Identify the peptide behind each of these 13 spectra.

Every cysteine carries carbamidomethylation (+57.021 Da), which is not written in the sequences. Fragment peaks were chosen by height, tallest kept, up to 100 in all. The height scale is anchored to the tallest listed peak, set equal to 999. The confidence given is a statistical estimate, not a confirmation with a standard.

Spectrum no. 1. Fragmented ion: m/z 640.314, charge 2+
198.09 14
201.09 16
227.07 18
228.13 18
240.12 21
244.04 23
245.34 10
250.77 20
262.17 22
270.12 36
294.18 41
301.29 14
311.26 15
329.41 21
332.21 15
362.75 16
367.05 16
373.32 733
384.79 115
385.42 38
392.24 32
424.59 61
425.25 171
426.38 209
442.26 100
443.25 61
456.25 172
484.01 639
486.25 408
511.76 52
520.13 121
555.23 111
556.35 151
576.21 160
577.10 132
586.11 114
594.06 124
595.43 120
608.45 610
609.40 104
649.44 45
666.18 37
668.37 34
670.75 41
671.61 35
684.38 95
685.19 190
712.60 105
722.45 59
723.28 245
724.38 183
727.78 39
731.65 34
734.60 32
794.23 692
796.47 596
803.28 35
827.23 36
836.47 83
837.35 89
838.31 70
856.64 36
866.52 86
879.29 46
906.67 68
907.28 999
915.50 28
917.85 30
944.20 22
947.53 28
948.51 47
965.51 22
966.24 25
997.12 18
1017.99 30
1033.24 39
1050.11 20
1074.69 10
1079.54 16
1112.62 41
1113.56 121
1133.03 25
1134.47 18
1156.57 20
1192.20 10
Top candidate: (-17.03)-QASDVFYIPEK
Certainty: 99%
Mods: cyclisation to pyroglutamate on the N-terminus
Species: Bacillus subtilis
Observed mass: 1278.613 Da
Peaks accounted for: 373.32 y3, 486.25 y4, 649.44 y5, 796.47 y6, 270.12 b3, 384.79 b4, 484.01 b5, 794.23 b7, 907.28 b8, 879.29 a8

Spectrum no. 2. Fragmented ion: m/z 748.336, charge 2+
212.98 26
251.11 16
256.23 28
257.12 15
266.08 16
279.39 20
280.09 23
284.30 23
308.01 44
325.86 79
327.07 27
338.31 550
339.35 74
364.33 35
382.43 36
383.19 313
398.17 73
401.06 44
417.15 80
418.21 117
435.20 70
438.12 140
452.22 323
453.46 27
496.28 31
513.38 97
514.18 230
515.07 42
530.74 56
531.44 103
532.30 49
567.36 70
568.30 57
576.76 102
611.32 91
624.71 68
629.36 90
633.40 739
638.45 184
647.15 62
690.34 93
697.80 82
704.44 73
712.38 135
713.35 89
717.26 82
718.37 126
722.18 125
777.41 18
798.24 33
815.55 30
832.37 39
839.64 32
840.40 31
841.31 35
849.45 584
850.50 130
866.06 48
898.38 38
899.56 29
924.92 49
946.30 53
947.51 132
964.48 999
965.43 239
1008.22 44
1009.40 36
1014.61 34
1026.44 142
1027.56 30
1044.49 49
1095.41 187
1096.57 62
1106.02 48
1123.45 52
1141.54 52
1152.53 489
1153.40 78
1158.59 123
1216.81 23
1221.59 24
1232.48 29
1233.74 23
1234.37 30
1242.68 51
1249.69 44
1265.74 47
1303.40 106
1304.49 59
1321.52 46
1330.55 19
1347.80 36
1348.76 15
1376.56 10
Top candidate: ETIGMDNPWNYR
Certainty: 99%
Mods: none
Species: Bacillus subtilis
Observed mass: 1494.657 Da
Peaks accounted for: 338.31 y2, 452.22 y3, 638.45 y4, 849.45 y6, 964.48 y7, 1095.41 y8, 1152.53 y9, 576.76 y9²⁺, 1265.74 y10, 633.40 y10²⁺, 1044.49 b9, 1158.59 b10, 1321.52 b11, 435.20 y3-NH3, 717.26 y5-H2O, 718.37 y5-NH3, 832.37 y6-NH3, 947.51 y7-NH3, 383.19 b4-H2O, 514.18 b5-H2O, 629.36 b6-H2O, 841.31 b8-NH3, 1026.44 b9-H2O, 1141.54 b10-NH3, 1303.40 b11-H2O, 515.07 b5-H2O 13C, 850.50 y6 13C, 965.43 y7 13C, 1096.57 y8 13C, 1153.40 y9 13C

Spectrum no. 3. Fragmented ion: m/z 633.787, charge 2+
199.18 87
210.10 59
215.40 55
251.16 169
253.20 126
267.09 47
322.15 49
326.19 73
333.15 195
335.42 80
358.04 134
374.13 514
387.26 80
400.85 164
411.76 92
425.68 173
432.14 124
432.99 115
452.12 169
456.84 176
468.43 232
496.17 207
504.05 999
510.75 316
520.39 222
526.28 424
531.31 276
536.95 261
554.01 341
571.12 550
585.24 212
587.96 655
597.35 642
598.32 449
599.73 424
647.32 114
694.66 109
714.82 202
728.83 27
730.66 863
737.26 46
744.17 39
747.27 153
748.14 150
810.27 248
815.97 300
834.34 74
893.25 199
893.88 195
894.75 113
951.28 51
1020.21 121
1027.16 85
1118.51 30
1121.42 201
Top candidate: (-17.03)-QDM(+15.99)YPLSSAQK
Certainty: 90%
Mods: cyclisation to pyroglutamate on the N-terminus and oxidation on M3
Species: Bacillus subtilis
Observed mass: 1265.559 Da
Peaks accounted for: 520.39 y5, 730.66 y7, 374.13 b3, 747.27 b6, 834.34 b7, 210.10 b2-NH3, 199.18 a2

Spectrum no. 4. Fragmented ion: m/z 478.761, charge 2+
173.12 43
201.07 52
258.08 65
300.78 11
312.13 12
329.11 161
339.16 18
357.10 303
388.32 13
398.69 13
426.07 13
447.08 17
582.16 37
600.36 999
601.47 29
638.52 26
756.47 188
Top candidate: SLGVPDAAAR
Certainty: 90%
Mods: none
Species: Bacillus subtilis
Observed mass: 955.507 Da
Peaks accounted for: 388.32 y4, 600.36 y6, 756.47 y8, 201.07 b2, 258.08 b3, 357.10 b4, 582.16 y6-H2O, 339.16 b4-H2O, 173.12 a2, 329.11 a4, 601.47 y6 13C

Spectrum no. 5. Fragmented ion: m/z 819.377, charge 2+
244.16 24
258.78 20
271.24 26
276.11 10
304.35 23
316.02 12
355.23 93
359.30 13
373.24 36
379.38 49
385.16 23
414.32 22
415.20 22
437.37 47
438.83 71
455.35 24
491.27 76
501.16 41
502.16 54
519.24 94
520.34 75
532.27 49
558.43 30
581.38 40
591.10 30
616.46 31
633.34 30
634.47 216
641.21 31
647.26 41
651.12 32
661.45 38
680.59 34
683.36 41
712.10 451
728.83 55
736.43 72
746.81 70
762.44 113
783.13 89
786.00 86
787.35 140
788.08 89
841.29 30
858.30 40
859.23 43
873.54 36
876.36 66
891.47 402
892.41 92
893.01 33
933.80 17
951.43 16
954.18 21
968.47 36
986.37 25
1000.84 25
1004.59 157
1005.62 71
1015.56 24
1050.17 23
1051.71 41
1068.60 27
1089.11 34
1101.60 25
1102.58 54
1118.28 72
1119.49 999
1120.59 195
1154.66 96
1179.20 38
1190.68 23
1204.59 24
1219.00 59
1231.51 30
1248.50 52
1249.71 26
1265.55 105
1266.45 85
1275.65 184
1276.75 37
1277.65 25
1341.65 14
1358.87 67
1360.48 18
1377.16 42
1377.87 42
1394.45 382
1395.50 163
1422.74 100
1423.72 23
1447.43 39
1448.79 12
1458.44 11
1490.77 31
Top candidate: SQM(+15.99)GVDIEQNFEPK
Certainty: 99%
Mods: oxidation on M3
Species: Bacillus subtilis
Observed mass: 1636.739 Da
Peaks accounted for: 244.16 y2, 373.24 y3, 520.34 y4, 762.44 y6, 891.47 y7, 1004.59 y8, 1119.49 y9, 1275.65 y11, 1422.74 y12, 712.10 y12²⁺, 519.24 b5, 876.36 b8, 1265.55 b11, 1394.45 b12, 355.23 y3-H2O, 873.54 y7-H2O, 1102.58 y9-NH3, 502.16 b5-NH3, 1248.50 b11-NH3, 491.27 a5, 634.47 y5 or b6, 892.41 y7 13C, 1005.62 y8 13C, 1120.59 y9 13C, 1266.45 b11 13C, 1276.75 y11 13C, 1395.50 b12 13C, 1423.72 y12 13C

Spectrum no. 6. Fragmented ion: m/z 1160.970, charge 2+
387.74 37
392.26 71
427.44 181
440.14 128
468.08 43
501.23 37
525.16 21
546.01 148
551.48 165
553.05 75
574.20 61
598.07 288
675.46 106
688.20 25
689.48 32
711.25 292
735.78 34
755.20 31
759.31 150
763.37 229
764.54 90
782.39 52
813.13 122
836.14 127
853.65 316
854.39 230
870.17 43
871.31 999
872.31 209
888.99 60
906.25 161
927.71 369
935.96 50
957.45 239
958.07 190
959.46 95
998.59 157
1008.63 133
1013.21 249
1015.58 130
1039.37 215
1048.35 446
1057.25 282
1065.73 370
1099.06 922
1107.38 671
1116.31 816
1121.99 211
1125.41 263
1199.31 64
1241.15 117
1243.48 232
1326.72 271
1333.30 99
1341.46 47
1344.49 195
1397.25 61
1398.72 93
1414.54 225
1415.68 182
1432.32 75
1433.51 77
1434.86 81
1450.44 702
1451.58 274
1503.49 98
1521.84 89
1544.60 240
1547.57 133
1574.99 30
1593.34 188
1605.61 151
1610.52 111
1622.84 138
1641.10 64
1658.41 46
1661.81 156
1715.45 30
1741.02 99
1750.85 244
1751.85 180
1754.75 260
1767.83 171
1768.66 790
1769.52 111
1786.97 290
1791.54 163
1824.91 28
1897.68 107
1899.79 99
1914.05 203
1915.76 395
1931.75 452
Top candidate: FEIYGTCPDCTAENQENTTA
Certainty: 99%
Mods: only the fixed ones
Species: Bacillus subtilis
Observed mass: 2319.925 Da
Peaks accounted for: 906.25 y8, 1450.44 y13, 1610.52 y14, 1768.66 y16, 1931.75 y17, 711.25 b6, 871.31 b7, 1243.48 b10, 1344.49 b11, 1544.60 b13, 1915.76 b16, 759.31 y7-H2O, 959.46 y9-H2O, 1433.51 y13-NH3, 1897.68 b16-H2O, 525.16 a4, 872.31 b7 13C, 1451.58 y13 13C, 1769.52 y16 13C

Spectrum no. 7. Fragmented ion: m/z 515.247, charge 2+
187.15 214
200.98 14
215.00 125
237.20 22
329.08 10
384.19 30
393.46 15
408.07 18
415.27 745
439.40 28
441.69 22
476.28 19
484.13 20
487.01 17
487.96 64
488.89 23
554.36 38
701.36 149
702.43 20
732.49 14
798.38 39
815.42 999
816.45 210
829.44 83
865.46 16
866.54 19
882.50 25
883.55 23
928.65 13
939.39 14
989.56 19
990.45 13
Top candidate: TLNFDYEK
Certainty: 99%
Mods: none
Species: Bacillus subtilis
Observed mass: 1028.479 Da
Peaks accounted for: 439.40 y3, 554.36 y4, 701.36 y5, 815.42 y6, 215.00 b2, 476.28 b4, 798.38 y6-NH3, 187.15 a2, 702.43 y5 13C, 816.45 y6 13C

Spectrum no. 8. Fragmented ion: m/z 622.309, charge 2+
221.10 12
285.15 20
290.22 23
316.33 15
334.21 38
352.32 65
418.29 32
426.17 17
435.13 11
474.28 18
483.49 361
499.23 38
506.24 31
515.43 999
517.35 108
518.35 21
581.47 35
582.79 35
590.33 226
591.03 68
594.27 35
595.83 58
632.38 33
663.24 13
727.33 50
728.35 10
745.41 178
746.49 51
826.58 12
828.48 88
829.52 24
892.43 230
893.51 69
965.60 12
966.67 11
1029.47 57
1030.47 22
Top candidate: TIHM(+15.99)IDVNER
Certainty: 99%
Mods: oxidation on M4
Species: Bacillus subtilis
Observed mass: 1242.603 Da
Peaks accounted for: 418.29 y3, 517.35 y4, 632.38 y5, 745.41 y6, 892.43 y7, 1029.47 y8, 515.43 y8²⁺, 352.32 b3, 499.23 b4, 727.33 b6, 506.24 y8-H2O²⁺, 334.21 b3-H2O, 594.27 b5-H2O, 518.35 y4 13C, 746.49 y6 13C, 893.51 y7 13C, 1030.47 y8 13C

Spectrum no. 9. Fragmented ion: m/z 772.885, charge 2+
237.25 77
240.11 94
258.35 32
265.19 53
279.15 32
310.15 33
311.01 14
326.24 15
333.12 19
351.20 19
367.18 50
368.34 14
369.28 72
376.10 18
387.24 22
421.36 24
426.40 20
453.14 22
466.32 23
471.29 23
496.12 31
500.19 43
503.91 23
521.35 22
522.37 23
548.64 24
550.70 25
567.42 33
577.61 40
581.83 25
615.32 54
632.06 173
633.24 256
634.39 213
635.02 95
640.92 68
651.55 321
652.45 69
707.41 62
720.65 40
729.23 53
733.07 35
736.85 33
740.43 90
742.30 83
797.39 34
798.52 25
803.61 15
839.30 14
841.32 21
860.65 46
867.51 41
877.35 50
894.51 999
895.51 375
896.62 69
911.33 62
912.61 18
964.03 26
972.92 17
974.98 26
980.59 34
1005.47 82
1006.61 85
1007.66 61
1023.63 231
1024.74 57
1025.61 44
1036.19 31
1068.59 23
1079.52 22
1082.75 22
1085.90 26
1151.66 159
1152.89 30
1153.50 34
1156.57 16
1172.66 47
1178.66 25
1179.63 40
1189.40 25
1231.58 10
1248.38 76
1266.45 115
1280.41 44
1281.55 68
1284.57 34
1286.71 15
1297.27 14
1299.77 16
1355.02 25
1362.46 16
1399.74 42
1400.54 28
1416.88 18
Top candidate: TYEKEPYPAVGYK
Certainty: 99%
Mods: none
Species: Bacillus subtilis
Observed mass: 1543.755 Da
Peaks accounted for: 310.15 y2, 367.18 y3, 466.32 y4, 797.39 y7, 894.51 y8, 1023.63 y9, 1151.66 y10, 640.92 y11²⁺, 265.19 b2, 522.37 b4, 651.55 b5, 1079.52 b9, 1178.66 b10, 1005.47 y9-H2O, 1006.61 y9-NH3, 632.06 y11-H2O²⁺, 633.24 b5-H2O, 237.25 a2, 368.34 y3 13C, 652.45 b5 13C, 895.51 y8 13C, 1007.66 y9-NH3 13C, 1024.74 y9 13C

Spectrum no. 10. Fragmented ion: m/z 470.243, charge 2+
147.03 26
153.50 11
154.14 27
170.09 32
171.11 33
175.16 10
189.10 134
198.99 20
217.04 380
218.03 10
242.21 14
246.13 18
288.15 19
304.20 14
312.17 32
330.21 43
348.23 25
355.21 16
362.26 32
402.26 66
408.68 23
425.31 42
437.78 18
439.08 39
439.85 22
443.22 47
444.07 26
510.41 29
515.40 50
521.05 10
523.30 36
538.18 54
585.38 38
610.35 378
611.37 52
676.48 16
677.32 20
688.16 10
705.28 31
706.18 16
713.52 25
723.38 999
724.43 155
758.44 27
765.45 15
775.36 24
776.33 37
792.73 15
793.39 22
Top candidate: SELSNYVK
Certainty: 99%
Mods: none
Species: Bacillus subtilis
Observed mass: 938.471 Da
Peaks accounted for: 147.03 y1, 523.30 y4, 610.35 y5, 723.38 y6, 362.26 y6²⁺, 217.04 b2, 330.21 b3, 793.39 b7, 198.99 b2-H2O, 312.17 b3-H2O, 775.36 b7-H2O, 776.33 b7-NH3, 189.10 a2, 611.37 y5 13C, 724.43 y6 13C

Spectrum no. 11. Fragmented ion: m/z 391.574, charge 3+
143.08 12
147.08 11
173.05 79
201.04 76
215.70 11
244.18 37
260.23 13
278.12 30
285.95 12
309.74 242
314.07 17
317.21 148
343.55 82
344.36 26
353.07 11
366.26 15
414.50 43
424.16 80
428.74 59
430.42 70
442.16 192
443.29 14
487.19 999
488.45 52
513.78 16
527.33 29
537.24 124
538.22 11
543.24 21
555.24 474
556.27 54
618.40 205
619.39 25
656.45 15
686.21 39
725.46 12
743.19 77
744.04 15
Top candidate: SLLGALMGIGLK
Certainty: 99%
Mods: none
Species: Bacillus subtilis
Observed mass: 1171.700 Da
Peaks accounted for: 317.21 y3, 487.19 y5, 244.18 y5²⁺, 618.40 y6, 309.74 y6²⁺, 543.24 y11²⁺, 201.04 b2, 442.16 b5, 555.24 b6, 278.12 b6²⁺, 686.21 b7, 343.55 b7²⁺, 743.19 b8, 428.74 b9²⁺, 424.16 b5-H2O, 537.24 b6-H2O, 173.05 a2, 443.29 b5 13C, 538.22 b6-H2O 13C, 556.27 b6 13C, 619.39 y6 13C, 744.04 b8 13C

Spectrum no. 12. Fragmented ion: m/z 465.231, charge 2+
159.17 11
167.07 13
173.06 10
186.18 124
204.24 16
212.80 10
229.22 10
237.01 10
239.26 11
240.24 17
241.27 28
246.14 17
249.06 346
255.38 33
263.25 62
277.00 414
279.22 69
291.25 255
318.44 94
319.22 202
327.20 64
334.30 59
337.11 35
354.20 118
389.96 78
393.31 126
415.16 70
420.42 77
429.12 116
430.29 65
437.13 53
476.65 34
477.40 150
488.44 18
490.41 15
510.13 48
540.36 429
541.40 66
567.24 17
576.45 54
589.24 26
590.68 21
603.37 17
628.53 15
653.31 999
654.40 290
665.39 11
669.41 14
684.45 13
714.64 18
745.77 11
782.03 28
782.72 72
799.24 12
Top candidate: FELFM(+15.99)AR
Certainty: 99%
Mods: oxidation on M5
Species: Bacillus subtilis
Observed mass: 928.447 Da
Peaks accounted for: 393.31 y3, 540.36 y4, 653.31 y5, 327.20 y5²⁺, 277.00 b2, 249.06 a2, 541.40 y4 13C, 654.40 y5 13C

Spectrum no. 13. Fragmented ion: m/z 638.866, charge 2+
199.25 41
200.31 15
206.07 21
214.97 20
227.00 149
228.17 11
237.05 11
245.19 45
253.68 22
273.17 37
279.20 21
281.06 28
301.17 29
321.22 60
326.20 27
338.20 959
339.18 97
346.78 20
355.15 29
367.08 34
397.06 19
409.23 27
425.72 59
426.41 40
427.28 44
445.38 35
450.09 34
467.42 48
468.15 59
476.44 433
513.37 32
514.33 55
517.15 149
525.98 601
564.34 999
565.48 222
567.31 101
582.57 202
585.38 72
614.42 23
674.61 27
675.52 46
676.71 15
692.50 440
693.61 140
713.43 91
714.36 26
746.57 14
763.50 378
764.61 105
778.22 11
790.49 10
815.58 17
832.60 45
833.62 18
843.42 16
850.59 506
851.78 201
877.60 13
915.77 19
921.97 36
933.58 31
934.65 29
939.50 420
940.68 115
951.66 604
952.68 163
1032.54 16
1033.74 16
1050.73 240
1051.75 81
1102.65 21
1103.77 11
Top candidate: LLVTSAKPEYR
Certainty: 99%
Mods: none
Species: Bacillus subtilis
Observed mass: 1275.717 Da
Peaks accounted for: 338.20 y2, 564.34 y4, 692.50 y5, 346.78 y5²⁺, 763.50 y6, 850.59 y7, 951.66 y8, 476.44 y8²⁺, 1050.73 y9, 525.98 y9²⁺, 582.57 y10²⁺, 227.00 b2, 326.20 b3, 427.28 b4, 514.33 b5, 585.38 b6, 713.43 b7, 939.50 b9, 1102.65 b10, 321.22 y2-NH3, 675.52 y5-NH3, 832.60 y7-H2O, 933.58 y8-H2O, 409.23 b4-H2O, 567.31 b6-H2O, 199.25 a2, 565.48 y4 13C, 676.71 y5-NH3 13C, 693.61 y5 13C, 714.36 b7 13C, 764.61 y6 13C, 833.62 y7-H2O 13C, 851.78 y7 13C, 940.68 b9 13C, 952.68 y8 13C, 1051.75 y9 13C, 1103.77 b10 13C

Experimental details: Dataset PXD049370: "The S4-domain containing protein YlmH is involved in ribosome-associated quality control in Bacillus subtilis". In terms of species, the sample is from Bacillus subtilis subsp. subtilis str. 168. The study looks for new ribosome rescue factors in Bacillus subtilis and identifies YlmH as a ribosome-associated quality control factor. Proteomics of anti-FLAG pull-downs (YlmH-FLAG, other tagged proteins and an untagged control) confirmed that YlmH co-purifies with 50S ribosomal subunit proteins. Digestion of the proteins employed trypsin. Acquired on Q Exactive Plus. Fragment masses are of low resolution, good to about 0.5 m/z.